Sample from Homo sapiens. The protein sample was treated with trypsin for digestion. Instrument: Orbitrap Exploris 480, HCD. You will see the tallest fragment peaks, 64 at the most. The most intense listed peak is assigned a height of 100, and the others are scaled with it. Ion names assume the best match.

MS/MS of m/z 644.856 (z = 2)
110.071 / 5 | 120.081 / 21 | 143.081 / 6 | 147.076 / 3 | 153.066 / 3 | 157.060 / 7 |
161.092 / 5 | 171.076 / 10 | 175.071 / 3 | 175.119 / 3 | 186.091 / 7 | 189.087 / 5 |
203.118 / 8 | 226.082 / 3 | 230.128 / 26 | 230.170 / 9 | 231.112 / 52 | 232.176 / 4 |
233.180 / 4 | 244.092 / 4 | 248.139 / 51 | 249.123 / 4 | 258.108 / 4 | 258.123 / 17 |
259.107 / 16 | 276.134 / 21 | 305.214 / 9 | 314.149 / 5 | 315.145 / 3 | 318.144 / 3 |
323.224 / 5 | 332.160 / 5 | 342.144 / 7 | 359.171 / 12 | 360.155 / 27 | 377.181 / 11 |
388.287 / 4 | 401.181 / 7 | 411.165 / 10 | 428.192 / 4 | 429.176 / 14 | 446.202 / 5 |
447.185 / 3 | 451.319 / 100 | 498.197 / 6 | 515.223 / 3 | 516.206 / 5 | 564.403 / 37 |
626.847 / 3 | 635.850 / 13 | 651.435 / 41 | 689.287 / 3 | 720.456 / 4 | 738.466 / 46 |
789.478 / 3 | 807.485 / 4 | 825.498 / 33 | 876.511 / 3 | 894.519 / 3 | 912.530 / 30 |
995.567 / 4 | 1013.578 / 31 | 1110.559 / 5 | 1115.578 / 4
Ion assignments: 120.081 [immonium F]; 147.076 [internal SS-CO]; 157.060 [internal SS-H2O]; 161.092 [internal TS-CO]; 171.076 [internal TS-H2O]; 175.071 [internal SS]; 189.087 [internal TS]; 231.112 [internal FT-H2O]; 248.139 [a(2)]; 249.123 [internal FT]; 258.123 [b(2)-H2O]; 259.107 [b(2)-NH3]; 276.134 [b(2)]; 305.214 [whole tag]; 359.171 [b(3)-H2O]; 360.155 [b(3)-NH3]; 377.181 [b(3)]; 446.202 [b(4)-H2O]; 447.185 [b(4)-NH3]; 451.319 [y(1)]; 564.403 [y(2)]; 635.850 [p-H2O^2]; 651.435 [y(3)]; 720.456 [y(4)-H2O]; 738.466 [y(4)]; 807.485 [y(5)-H2O]; 825.498 [y(5)]; 894.519 [y(6)-H2O]; 912.530 [y(6)]; 995.567 [y(7)-H2O]; 1013.578 [y(7)]
Possible identities:
1) QFTSSSSIK(+304.21) | firm, 99%
PTMs: a TMTpro tag on K9
Elemental formula: C50[13C]7H94N12[15N]2O19
Calculated monoisotopic mass: 1287.6995 Da
Bond coverage: 7 of 8
From protein: Keratin, type I cytoskeletal 17 (KRT17, Q04695)
Species: Homo sapiens
Measured neutral mass: 1287.697 Da